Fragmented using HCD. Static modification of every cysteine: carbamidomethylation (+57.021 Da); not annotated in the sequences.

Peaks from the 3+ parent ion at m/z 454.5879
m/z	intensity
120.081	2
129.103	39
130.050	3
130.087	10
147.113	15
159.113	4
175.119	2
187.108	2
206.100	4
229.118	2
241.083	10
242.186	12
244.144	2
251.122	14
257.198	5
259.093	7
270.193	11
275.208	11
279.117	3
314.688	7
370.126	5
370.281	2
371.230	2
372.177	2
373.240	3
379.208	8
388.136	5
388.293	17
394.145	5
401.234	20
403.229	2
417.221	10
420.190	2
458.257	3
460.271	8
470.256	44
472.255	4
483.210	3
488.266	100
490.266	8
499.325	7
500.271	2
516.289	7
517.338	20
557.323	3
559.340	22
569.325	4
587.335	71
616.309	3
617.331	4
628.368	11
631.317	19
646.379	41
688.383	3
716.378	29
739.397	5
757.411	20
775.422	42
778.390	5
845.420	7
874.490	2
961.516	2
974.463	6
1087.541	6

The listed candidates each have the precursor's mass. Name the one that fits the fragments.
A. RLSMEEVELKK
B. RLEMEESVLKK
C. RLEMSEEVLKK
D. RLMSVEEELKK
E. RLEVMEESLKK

Best fit: D

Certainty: firm, 99%
Peak annotations:
| m/z | ion |
|---|---|
| 129.10 | y1-H2O |
| 130.09 | y1-NH3 |
| 147.11 | y1 |
| 159.11 | internal SV-CO |
| 187.11 | internal SV |
| 229.12 | internal VE |
| 241.08 | internal EE-H2O |
| 242.19 | internal LK |
| 257.20 | y2-H2O |
| 259.09 | internal EE |
| 270.19 | b2 |
| 275.21 | y2 |
| 314.69 | y5-H2O 2+ |
| 370.13 | internal EEE-H2O |
| 370.28 | y3-H2O |
| 371.23 | internal ELK |
| 372.18 | internal EEL |
| 373.24 | a3 |
| 379.21 | y6-H2O 2+ |
| 388.14 | internal EEE |
| 388.29 | y3 |
| 401.23 | b3 |
| 460.27 | a4 |
| 470.26 | b4-H2O |
| 472.26 | y8-H2O 2+ |
| 488.27 | b4 |
| 499.33 | y4-H2O |
| 500.27 | internal EELK |
| 517.34 | y4 |
| 559.34 | a5 |
| 569.33 | b5-H2O |
| 587.34 | b5 |
| 628.37 | y5-H2O |
| 646.38 | y5 |
| 688.38 | a6 |
| 716.38 | b6 |
| 757.41 | y6-H2O |
| 775.42 | y6 |
| 845.42 | b7 |
| 874.49 | y7 |
| 961.52 | y8 |
| 974.46 | b8 |
| 1087.54 | b9 |